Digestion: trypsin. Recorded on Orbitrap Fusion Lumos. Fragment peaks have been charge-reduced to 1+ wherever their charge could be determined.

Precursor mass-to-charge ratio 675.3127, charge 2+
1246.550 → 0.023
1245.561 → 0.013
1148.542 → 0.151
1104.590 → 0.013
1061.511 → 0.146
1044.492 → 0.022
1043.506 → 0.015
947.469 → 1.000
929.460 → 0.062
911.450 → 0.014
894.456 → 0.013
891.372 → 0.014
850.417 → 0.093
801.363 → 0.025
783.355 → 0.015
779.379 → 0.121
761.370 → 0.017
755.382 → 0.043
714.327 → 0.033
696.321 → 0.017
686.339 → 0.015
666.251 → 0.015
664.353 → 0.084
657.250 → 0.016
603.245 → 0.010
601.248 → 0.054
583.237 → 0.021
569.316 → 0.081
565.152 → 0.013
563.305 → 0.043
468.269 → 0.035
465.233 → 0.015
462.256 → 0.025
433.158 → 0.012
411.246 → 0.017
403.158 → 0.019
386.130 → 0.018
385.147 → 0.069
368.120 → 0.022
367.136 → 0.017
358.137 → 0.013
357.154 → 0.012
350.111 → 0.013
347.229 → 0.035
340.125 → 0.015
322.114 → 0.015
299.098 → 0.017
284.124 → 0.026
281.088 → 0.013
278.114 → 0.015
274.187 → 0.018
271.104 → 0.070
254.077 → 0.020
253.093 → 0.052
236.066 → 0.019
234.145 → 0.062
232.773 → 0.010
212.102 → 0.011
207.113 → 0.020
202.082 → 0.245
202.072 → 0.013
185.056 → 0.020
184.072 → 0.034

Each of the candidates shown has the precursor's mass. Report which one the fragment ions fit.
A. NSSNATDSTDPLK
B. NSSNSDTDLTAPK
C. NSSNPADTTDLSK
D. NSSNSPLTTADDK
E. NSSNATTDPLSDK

C
Tally of matched b and y ions: 5 for A, 5 for B, 12 for C, 6 for D and 6 for E.

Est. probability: 99%
Ions assigned: 184.072 is b2-H2O, 185.056 is b2-NH3, 202.082 is b2, 212.102 is int(NP), 234.145 is y2, 271.104 is b3-H2O, 284.124 is int(PAD), 347.229 is y3, 385.147 is b4-H2O, 386.130 is b4-NH3, 403.158 is b4, 433.158 is int(DTTD), 462.256 is y4, 465.233 is y9-H2O 2+, 563.305 is y5, 601.248 is int(PADTTD), 664.353 is y6, 761.370 is y7-H2O, 779.379 is y7, 850.417 is y8, 929.460 is y9-H2O, 947.469 is y9, 1043.506 is y10-H2O, 1044.492 is y10-NH3, 1061.511 is y10, 1148.542 is y11